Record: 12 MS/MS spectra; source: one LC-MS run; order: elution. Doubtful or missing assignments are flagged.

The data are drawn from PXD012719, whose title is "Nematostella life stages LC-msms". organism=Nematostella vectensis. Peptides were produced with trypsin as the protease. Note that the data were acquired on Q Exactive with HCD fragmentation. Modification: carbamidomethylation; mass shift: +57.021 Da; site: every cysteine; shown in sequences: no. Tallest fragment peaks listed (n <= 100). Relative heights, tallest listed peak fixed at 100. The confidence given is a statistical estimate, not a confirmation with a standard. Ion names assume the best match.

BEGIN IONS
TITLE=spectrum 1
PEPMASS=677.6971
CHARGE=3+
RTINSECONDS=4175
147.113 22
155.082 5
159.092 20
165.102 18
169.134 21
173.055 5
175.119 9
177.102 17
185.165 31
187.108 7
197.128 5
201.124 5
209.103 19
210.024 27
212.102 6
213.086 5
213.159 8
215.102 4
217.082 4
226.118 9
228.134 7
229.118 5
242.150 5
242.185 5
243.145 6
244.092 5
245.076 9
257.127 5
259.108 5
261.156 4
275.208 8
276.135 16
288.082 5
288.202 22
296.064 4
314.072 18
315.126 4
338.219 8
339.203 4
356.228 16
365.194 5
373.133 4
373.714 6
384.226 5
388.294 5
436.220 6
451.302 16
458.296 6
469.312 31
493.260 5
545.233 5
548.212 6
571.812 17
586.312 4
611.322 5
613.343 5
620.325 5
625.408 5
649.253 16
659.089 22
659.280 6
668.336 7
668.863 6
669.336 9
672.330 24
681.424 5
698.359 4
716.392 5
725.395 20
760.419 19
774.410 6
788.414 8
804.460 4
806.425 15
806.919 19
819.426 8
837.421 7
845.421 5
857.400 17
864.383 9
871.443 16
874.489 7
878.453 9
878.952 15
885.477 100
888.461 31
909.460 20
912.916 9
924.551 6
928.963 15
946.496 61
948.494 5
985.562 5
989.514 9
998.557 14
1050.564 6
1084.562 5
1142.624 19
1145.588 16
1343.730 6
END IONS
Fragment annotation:
mz,ion
147.113,y1 +K
275.208,y2 +K
388.294,y3 +I
760.419,y6 +NEE
946.496,y7 +W
1142.624,y9 +PV
571.812,y9^2+
845.421,y14^2+
909.460,y15^2+ +K
213.159,b2 +VI
774.410,b7
888.461,b8 +N
493.260,b9^2+ +P
1084.562,b10 +V
878.453,b15^2+
620.325,y10-NH3^2+
871.443,b8-NH3
436.220,b8-NH3^2+
185.165,a2
373.133,internal NEE
159.092,W immonium
878.952,b15^2+ 13C
Proposed peptide: VIKDNGFNPVWNEEIKK at M+1, 0.99
Calculated monoisotopic mass: 2029.0633 Da; Cleavages seen: 10 of 16; From protein: Phosphoinositide phospholipase C (NEMVEDRAFT_v1g114299, A7SDH9); Position in protein: 586-602; Species: Nematostella vectensis; Measured neutral mass: 2030.069 Da (M+1 peak)

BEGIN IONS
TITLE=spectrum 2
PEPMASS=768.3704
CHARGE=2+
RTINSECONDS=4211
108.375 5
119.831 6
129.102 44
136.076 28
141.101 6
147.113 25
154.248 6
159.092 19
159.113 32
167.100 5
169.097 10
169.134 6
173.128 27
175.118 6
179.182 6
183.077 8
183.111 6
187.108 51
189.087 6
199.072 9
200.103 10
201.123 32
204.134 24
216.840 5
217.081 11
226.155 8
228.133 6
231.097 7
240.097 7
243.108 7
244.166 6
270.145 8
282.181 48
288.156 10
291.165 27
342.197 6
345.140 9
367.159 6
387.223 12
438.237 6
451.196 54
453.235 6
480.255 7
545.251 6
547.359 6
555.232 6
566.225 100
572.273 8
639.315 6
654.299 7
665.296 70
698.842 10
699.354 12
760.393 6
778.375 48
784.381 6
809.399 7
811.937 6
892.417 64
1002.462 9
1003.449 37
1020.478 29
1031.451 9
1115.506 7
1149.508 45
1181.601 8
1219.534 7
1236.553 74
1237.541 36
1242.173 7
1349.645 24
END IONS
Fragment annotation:
mz,ion
147.113,y1 +K
204.134,y2 +G
291.165,y3 +S
451.196,y4 +C
566.225,y5 +D
665.296,y6 +V
778.375,y7 +L
892.417,y8 +N
1020.478,y9 +Q
1149.508,y10 +E
1236.553,y11 +S
1349.645,y12 +L
187.108,b2 +VS
387.223,b4 +LS
129.102,y1-H2O
1002.462,y9-H2O
1003.449,y9-NH3
1219.534,y11-NH3
169.097,b2-H2O
282.181,b3-H2O
159.113,a2
173.128,internal SL-CO
183.111,internal SL-H2O
189.087,internal SE-CO
199.072,internal SE-H2O
201.123,internal SL
217.081,internal SE
228.133,internal NL
243.108,internal QN
270.145,internal SLS-H2O
288.156,internal SLS
345.140,internal SEQ
Proposed peptide: VSLSEQNLVDCSGK, 0.99
Calculated monoisotopic mass: 1534.7297 Da; Cleavages seen: 12 of 13; From protein: Cathepsin L (NEMVEDRAFT_v1g181181, A7RRL9); Position in protein: 160-173; Species: Nematostella vectensis; Measured neutral mass: 1534.726 Da; Cleavage: one end was not made by the enzyme

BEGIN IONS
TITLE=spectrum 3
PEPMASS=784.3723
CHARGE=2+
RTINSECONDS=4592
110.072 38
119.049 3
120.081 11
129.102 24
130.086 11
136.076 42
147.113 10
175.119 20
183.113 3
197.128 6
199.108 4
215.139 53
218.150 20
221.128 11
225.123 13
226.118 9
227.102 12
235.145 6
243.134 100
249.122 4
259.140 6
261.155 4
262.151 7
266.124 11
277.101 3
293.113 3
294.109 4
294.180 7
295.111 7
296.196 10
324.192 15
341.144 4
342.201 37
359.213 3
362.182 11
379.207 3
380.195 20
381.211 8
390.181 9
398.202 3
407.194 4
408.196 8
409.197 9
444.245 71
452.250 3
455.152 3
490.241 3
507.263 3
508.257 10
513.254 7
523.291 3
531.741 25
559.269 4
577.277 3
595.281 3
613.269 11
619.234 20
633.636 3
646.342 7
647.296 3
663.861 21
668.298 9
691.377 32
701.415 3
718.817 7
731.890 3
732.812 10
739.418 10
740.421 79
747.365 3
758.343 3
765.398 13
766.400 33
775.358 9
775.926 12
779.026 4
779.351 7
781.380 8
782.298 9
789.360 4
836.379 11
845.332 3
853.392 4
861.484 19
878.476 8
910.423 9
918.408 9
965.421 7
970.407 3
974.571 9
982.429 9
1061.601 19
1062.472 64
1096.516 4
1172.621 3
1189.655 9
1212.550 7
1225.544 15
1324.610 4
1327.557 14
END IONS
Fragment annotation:
mz,ion
147.113,y1 +K
218.150,y2 +A
444.245,y4 +PE
559.269,y5 +D
836.379,y7 +NY
965.421,y8 +E
1062.472,y9 +P
531.741,y9^2+
1225.544,y10 +Y
613.269,y10^2+
1324.610,y11 +V
243.134,b2 +EL
342.201,b3 +V
129.102,y1-H2O
130.086,y1-NH3
225.123,b2-H2O
324.192,b3-H2O
215.139,a2
775.358,prec-NH3^2+
199.108,internal PE-CO
227.102,internal PE
341.144,internal PEN
619.234,internal PENYD
136.076,Y immonium
Proposed peptide: ELVYPENYDPEAK at M+1, 0.99
Calculated monoisotopic mass: 1565.7250 Da; Cleavages seen: 9 of 12; From protein: DNA helicase (NEMVEDRAFT_v1g238226, A7RH48); Position in protein: 524-536; Species: Nematostella vectensis; Measured neutral mass: 1566.730 Da (M+1 peak)

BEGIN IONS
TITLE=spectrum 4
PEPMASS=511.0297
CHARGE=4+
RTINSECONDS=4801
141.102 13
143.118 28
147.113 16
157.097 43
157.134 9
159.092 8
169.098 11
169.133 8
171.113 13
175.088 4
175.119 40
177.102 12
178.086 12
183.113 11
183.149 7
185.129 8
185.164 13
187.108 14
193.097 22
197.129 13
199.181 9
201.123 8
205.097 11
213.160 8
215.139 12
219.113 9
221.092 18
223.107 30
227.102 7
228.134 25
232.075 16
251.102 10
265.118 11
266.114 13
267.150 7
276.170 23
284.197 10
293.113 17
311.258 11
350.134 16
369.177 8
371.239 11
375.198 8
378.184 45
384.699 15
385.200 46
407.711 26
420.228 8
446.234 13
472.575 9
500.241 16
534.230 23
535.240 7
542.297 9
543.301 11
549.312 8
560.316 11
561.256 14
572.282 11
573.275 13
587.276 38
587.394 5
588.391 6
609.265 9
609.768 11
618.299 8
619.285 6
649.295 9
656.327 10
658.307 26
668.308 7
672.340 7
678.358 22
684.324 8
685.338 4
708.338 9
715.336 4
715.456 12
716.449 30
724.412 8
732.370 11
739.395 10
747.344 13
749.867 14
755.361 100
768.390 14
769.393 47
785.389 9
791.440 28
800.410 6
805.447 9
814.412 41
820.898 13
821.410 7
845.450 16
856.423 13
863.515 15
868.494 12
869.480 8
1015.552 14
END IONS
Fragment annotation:
mz,ion
175.119,y1 +R
500.241,y4 +GMH
587.276,y5 +S
658.307,y6 +A
755.361,y7 +P
378.184,y7^2+
800.410,y14^2+
157.097,b2 +GV
228.134,b3 +A
369.177,y7-H2O^2+
284.197,internal AVI
Proposed peptide: GVAVIINNKDFLPASGMHR at M+2, 0.90
Calculated monoisotopic mass: 2038.0782 Da; Cleavages seen: 8 of 18; From protein: Caspase-3 (NEMVEDRAFT_v1g234845, A7S364); Position in protein: 156-174; Species: Nematostella vectensis; Measured neutral mass: 2040.090 Da (M+2 peak)

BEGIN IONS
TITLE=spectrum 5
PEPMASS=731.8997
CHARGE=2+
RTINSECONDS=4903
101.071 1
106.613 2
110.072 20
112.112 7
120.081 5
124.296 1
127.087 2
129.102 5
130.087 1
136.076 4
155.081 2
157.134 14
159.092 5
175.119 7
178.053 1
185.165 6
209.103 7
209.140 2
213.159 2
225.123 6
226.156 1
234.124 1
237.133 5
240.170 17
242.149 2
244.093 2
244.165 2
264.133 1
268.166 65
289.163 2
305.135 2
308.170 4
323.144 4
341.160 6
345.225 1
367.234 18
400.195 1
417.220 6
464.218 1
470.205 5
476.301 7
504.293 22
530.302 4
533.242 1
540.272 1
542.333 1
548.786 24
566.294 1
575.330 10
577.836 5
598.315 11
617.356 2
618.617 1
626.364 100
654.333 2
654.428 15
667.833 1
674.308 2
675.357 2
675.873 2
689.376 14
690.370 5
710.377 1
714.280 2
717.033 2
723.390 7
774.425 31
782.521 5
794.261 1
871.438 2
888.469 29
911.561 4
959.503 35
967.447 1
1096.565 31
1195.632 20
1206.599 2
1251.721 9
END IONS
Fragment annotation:
mz,ion
175.119,y1 +R
289.163,y2 +N
417.220,y3 +Q
530.302,y4 +L
774.425,y6 +PF
888.469,y7 +N
959.503,y8 +A
1096.565,y9 +H
548.786,y9^2+
1195.632,y10 +V
598.315,y10^2+
268.166,b2 +[Delta:H(2)C(2)]-IQ
367.234,b3 +V
504.293,b4 +H
575.330,b5 +A
689.376,b6 +N
400.195,y3-NH3
871.438,y7-NH3
540.272,y9-NH3^2+
112.112,a1
240.170,a2
476.301,a4
723.390,prec-NH3^2+
209.103,internal HA
209.140,internal VH-CO
237.133,internal VH
242.149,internal LQ
308.170,internal VHA
323.144,internal HAN
101.071,Q immonium
110.072,H immonium
120.081,F immonium
Proposed peptide: [Delta:H(2)C(2)]-IQVHANPFLQNR, 0.75; or none of these, 0.25
Measured neutral mass: 1461.785 Da

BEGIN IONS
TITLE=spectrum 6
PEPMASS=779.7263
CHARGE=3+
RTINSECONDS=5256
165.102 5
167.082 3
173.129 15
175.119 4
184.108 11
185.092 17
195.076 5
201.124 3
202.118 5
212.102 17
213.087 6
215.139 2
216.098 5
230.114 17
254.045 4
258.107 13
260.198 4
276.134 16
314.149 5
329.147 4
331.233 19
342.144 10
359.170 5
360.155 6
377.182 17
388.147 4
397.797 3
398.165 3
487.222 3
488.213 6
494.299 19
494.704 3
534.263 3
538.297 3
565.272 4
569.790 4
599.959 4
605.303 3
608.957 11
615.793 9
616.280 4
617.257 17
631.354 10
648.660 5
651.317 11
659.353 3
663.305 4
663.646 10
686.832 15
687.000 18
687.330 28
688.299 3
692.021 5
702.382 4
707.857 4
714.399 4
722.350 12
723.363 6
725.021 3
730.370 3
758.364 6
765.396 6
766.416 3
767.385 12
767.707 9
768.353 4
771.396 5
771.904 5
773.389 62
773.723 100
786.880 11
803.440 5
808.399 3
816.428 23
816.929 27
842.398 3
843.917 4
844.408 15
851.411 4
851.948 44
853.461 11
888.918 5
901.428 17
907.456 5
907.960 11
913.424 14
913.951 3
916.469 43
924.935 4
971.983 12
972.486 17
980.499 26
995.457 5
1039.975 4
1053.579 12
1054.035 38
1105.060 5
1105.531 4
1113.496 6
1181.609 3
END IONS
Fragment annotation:
mz,ion
260.198,y2 +LK
331.233,y3 +A
494.299,y4 +Y
631.354,y5 +H
803.440,y7 +TA
816.428,y14^2+
851.948,y15^2+ +A
916.469,y16^2+ +E
980.499,y17^2+ +Q
1054.035,y18^2+ +F
230.114,b2 +QT
377.182,b3 +F
771.904,y13-H2O^2+
907.456,y16-H2O^2+
907.960,y16-NH3^2+
971.983,y17-NH3^2+
212.102,b2-H2O
213.087,b2-NH3
359.170,b3-H2O
360.155,b3-NH3
487.222,b4-H2O
488.213,b4-NH3
616.280,b5-H2O
617.257,b5-NH3
688.299,b6-NH3
758.364,b13-H2O^2+
844.408,b15-H2O^2+
913.424,b16-NH3^2+
202.118,a2
773.389,prec-H2O^3+
773.723,prec-NH3^3+
258.107,internal QE
276.134,internal FQ
329.147,internal QEA
816.929,y14^2+ 13C
972.486,y17-NH3^2+ 13C
Proposed peptide: QTFQEAAPFRDLETAHYALK at M+1, 0.99
Calculated monoisotopic mass: 2335.1597 Da; Cleavages seen: 10 of 19; From protein: Dolichyl-diphosphooligosaccharide--protein glycosyltransferase subunit 2 (NEMVEDRAFT_v1g245416, A7SI16); Position in protein: 36-55; Species: Nematostella vectensis; Measured neutral mass: 2336.157 Da (M+1 peak)

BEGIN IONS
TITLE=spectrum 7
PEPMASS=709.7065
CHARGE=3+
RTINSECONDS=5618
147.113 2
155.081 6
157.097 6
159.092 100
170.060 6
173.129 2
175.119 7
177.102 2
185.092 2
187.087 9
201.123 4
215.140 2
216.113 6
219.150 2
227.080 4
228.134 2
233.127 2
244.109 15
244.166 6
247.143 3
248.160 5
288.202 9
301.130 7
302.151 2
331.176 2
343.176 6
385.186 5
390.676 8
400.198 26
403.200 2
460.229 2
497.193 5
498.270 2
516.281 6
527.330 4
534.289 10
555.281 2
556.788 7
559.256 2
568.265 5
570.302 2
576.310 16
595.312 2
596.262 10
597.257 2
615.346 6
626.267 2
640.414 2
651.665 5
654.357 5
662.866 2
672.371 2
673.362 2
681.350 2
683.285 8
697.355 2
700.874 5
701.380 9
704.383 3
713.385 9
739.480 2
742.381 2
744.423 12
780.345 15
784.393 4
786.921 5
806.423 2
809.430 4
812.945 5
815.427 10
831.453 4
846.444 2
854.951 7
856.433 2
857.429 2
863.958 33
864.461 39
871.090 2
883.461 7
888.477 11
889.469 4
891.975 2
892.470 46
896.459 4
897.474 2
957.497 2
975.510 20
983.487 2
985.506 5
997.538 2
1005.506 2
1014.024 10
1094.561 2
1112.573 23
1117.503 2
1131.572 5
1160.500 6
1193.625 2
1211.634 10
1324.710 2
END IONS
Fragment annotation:
mz,ion
147.113,y1 +K
248.160,y2 +T
534.289,y5 +GTQ
744.423,y7 +PL
831.453,y8 +S
888.477,y9 +G
975.510,y10 +S
1112.573,y11 +H
556.788,y11^2+
1211.634,y12 +V
1324.710,y13 +L
662.866,y13^2+
713.385,y14^2+ +T
786.921,y15^2+ +F
815.427,y16^2+ +G
863.958,y17^2+ +P
892.470,y18^2+ +G
595.312,y18^3+
985.506,y19^2+ +W
1014.024,y20^2+ +G
157.097,b2 +VG
343.176,b3 +W
400.198,b4 +G
576.310,b11^2+
516.281,y5-H2O
957.497,y10-H2O
1094.561,y11-H2O
1193.625,y12-H2O
654.357,y13-NH3^2+
704.383,y14-H2O^2+
806.423,y16-H2O^2+
854.951,y17-H2O^2+
883.461,y18-H2O^2+
1005.506,y20-NH3^2+
155.081,internal GP
185.092,internal SP
215.140,internal TL
216.113,internal GW-CO
244.109,internal GW
301.130,internal GWG
302.151,internal PGF
403.200,internal PGFT
615.346,internal PGFTLV
159.092,W immonium
864.461,y17^2+ 13C
Proposed peptide: VGWGPGFTLVHSGSPLGTQTK at M+1, 0.99
Calculated monoisotopic mass: 2125.0956 Da; Cleavages seen: 17 of 20; From protein: Nuclear pore complex protein Nup98-Nup96 (NEMVEDRAFT_v1g103213, A7S3D3); Position in protein: 407-427; Species: Nematostella vectensis; Measured neutral mass: 2126.098 Da (M+1 peak)

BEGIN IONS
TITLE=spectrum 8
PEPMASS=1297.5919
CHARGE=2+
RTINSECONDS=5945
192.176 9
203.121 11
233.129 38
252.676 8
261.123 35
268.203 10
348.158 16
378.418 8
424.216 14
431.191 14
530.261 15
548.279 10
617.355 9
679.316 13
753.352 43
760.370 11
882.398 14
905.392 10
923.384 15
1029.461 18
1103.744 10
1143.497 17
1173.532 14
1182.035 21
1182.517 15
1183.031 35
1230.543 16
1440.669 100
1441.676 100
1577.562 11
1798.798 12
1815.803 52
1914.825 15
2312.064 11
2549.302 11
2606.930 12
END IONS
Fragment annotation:
mz,ion
424.216,y3 +NYK
753.352,y6 +SNQ
882.398,y7 +E
1029.461,y8 +F
1143.497,y9 +N
1230.543,y10 +S
1440.669,y12 +PL
1815.803,y15 +CNT
1182.035,y20^2+
679.316,b6
1798.798,y15-NH3
1173.532,y20-NH3^2+
760.370,b7-H2O
203.121,a2
233.129,internal PY-CO
261.123,internal PY
348.158,internal PYS
1441.676,y12 13C
Proposed peptide: VMPYSTVCNTPLSNFESNQNYK at M+1, 0.90
Calculated monoisotopic mass: 2592.1625 Da; Cleavages seen: 10 of 21; From protein: Isoleucine--tRNA ligase, cytoplasmic (NEMVEDRAFT_v1g168885, A7SCA3); Position in protein: 166-187; Species: Nematostella vectensis; Measured neutral mass: 2593.169 Da (M+1 peak)

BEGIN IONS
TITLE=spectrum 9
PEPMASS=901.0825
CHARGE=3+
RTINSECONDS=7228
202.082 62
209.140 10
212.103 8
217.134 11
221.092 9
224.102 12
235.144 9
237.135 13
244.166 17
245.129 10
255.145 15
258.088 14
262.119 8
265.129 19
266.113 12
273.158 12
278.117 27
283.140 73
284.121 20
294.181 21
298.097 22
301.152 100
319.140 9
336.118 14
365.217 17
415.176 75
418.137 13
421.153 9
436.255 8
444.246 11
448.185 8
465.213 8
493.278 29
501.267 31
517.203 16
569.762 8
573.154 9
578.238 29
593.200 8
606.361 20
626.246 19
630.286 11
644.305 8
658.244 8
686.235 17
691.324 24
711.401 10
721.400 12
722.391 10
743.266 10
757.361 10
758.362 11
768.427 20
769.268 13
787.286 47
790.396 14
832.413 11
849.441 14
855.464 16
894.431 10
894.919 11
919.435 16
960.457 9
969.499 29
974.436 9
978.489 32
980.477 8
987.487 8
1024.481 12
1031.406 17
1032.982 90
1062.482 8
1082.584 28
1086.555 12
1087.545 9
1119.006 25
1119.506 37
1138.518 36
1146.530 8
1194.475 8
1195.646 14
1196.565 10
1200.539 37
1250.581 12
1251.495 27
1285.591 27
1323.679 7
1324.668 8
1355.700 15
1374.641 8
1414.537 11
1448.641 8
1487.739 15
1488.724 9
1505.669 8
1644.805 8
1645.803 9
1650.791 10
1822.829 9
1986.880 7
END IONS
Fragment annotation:
mz,ion
278.117,y2 +CV
415.176,y3 +H
578.238,y4 +Y
691.324,y5 +L
790.396,y6 +V
919.435,y7 +E
1323.679,y10 +KYI
1644.805,y13 +GTY
1032.982,y16^2+ +PCY
1119.006,y18^2+ +GD
1200.539,y19^2+ +Y
202.082,b2 +NS
301.152,b3 +V
283.140,b3-H2O
284.121,b3-NH3
273.158,a3
336.118,internal YGD
421.153,internal PCY
1119.506,y18^2+ 13C
1645.803,y13 13C
Proposed peptide: NSVYGDPCYGTYKYIEVLYHCV at M+1, 0.60; or NSVYGN[Deamidated]PCYGTYKYIEVLYHCV at M+1, 0.25; or none of these, 0.15
Measured neutral mass: 2700.226 Da (M+1 peak)

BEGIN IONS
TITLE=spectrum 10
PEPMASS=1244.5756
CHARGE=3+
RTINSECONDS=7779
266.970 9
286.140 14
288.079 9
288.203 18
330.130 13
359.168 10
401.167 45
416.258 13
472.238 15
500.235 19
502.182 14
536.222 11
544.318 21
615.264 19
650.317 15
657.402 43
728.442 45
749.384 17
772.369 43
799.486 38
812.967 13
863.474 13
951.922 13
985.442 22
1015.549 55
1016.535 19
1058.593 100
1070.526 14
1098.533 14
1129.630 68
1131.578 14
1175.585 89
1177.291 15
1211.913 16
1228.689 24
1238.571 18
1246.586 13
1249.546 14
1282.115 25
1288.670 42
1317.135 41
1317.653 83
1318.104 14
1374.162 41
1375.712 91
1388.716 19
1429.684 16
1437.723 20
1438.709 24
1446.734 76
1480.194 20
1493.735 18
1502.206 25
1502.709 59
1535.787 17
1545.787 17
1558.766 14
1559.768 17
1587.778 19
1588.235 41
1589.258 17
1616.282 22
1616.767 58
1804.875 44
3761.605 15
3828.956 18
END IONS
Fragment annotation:
mz,ion
650.317,y5
749.384,y6 +V
1058.593,y9 +PVL
1129.630,y10 +A
1228.689,y11 +V
1388.716,y12 +C
1535.787,y13 +F
772.369,b7
951.922,b16^2+
Proposed peptide: VPFNAENPVSCWEEKDYEFCVAPVLVCTEIK at M+2, 0.75; or VPFN[Deamidated]AENPVSCWEEKDYEFCVAPVLVCTEIK at M+1, 0.05; or VPFNAEN[Deamidated]PVSCWEEKDYEFCVAPVLVCTEIK at M+1, 0.05
From protein: ADP-dependent glucokinase (NEMVEDRAFT_v1g230488, A7SLP2); Position in protein: 391-421; Species: Nematostella vectensis; Measured neutral mass: 3730.705 Da (M+2 peak)

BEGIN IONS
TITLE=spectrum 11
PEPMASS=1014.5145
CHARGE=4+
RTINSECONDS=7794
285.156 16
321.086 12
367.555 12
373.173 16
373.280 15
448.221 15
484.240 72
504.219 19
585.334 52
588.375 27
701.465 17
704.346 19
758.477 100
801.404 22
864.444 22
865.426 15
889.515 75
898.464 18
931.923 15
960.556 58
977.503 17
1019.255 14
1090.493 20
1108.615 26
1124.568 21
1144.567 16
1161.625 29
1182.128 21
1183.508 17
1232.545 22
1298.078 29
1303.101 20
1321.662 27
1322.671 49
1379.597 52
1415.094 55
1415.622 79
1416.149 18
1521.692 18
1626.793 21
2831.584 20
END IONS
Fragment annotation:
mz,ion
373.280,y3 +ILK
588.375,y5 +SQ
701.465,y6 +L
758.477,y7 +G
889.515,y8 +M
960.556,y9 +A
1161.625,y11 +NS
1321.662,y12 +C
1303.101,y23^2+
1626.793,y29^2+
585.334,b6
801.404,b8 +TD
898.464,b9 +P
1108.615,b11 +PI
977.503,b10-H2O
448.221,internal DKFG
484.240,internal PAVTD
1322.671,y12 13C
Proposed peptide: VAFPAVTDPPILVQSTQNDKFGDYQCNSAMGLSQILK at M+2, 0.90
Calculated monoisotopic mass: 4052.0023 Da; Cleavages seen: 13 of 36; Measured neutral mass: 4054.029 Da (M+2 peak)

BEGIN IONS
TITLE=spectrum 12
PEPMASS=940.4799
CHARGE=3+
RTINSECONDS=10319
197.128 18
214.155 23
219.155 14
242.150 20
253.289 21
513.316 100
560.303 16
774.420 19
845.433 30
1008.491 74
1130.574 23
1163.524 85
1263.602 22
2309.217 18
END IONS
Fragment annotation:
mz,ion
513.316,y4
774.420,y6 +NF
1163.524,y9 +NDC
560.303,b5
845.433,b8 +DGL
1130.574,b11 +LDG
214.155,internal QL-CO
242.150,internal QL
Proposed peptide: SPLYVDGLLDGIEALVNDCNFPQLR at M+1, 0.90
Calculated monoisotopic mass: 2817.4007 Da; Cleavages seen: 6 of 24; From protein: non-specific serine/threonine protein kinase (NEMVEDRAFT_v1g10896, A7SW88); Position in protein: 14-38; Species: Nematostella vectensis; Measured neutral mass: 2818.418 Da (M+1 peak)